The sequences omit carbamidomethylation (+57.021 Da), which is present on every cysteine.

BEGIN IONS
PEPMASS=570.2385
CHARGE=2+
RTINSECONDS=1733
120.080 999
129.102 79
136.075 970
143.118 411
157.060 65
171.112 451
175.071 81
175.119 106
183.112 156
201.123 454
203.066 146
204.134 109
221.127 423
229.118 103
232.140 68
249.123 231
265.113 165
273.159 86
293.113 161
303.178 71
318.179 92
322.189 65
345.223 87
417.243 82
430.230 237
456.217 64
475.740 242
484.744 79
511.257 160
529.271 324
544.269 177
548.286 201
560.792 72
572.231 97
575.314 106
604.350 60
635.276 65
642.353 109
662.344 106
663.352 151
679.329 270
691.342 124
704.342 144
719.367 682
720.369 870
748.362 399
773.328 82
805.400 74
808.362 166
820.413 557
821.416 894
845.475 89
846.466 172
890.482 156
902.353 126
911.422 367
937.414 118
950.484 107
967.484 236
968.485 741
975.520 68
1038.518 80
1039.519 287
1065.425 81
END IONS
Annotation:
175.119	y1+ +R
417.243	y3+ +EL
548.286	y4+ +M
679.329	y5+ +M
808.362	y6+ +E
937.414	y7+ +E
203.066	b2+ +SD
175.071	a2+
Likeliest peptide: SDEEMMELR [good, 90%]
Modifications: none; Elemental formula: C44H74N12O19S2; Specificity: one end was not made by the enzyme

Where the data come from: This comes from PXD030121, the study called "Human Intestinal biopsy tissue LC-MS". Species of origin: Homo sapiens. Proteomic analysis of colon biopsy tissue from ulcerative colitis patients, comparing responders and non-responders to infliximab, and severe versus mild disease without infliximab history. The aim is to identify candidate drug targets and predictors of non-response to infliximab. Experimental condition: material: colon biopsy tissue; clinical group: severe ulcerative colitis; treatment: none (no infliximab history). Proteins were digested with trypsin. The spectra come from Orbitrap Exploris 480, and fragmentation was by HCD.